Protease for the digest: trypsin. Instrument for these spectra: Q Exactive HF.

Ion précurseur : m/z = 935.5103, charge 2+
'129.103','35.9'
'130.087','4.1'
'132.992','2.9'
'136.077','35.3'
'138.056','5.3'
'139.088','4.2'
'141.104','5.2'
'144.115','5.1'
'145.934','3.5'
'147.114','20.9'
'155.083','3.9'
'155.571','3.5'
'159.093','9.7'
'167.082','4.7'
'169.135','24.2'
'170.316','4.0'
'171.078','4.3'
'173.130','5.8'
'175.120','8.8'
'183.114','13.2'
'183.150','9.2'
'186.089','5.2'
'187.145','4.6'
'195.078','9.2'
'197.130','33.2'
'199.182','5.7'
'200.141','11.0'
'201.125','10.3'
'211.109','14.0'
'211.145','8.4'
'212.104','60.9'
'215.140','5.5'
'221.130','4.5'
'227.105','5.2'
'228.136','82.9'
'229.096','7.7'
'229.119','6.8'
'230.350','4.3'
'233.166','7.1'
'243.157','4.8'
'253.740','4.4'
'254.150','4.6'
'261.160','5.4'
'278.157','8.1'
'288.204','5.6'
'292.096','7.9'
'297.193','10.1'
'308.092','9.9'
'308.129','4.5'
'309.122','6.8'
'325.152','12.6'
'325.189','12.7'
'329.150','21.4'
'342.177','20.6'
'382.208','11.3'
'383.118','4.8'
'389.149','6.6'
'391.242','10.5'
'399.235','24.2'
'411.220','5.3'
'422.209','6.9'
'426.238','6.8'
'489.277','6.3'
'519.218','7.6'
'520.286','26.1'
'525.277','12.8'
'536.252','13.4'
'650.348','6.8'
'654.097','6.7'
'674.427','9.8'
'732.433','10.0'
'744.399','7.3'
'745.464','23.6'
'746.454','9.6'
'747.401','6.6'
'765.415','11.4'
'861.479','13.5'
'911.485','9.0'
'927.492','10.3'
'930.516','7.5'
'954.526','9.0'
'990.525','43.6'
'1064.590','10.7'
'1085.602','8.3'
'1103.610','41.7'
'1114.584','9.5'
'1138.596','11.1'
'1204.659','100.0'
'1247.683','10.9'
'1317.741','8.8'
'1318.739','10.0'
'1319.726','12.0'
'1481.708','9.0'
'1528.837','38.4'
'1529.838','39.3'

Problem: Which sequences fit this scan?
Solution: LNNPNITLEELVELMK (99%)

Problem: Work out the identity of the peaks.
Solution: 1204.659 y10, 228.136 b2, 990.525 y8, 1103.610 y9, 1529.838 y13 13C, 1528.837 y13, 129.103 y1-H2O, 520.286 y4, 147.114 y1, 342.177 b3, 211.109 b2-NH3, 861.479 y7, 536.252 b5-NH3, 325.189 int. PNI, 325.152 b3-NH3, 1138.596 b10, 200.141 a2, 391.242 y3, 732.433 y6, 1318.739 y11 13C, 1317.741 y11, 1085.602 y9-H2O, 278.157 y2, 422.209 b4-NH3, 426.238 int. PNIT, 130.087 y1-NH3

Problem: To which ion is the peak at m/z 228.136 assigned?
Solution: The peak at m/z 228.136 is assigned to b2, which represents the first 2 residues (LN), charge 1+.

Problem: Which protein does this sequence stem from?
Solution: carbonyl reductase (NADPH) (A0A4D5RQJ4, Ixodes scapularis), residues 155 to 170; it is shared, with other genes numbering 2.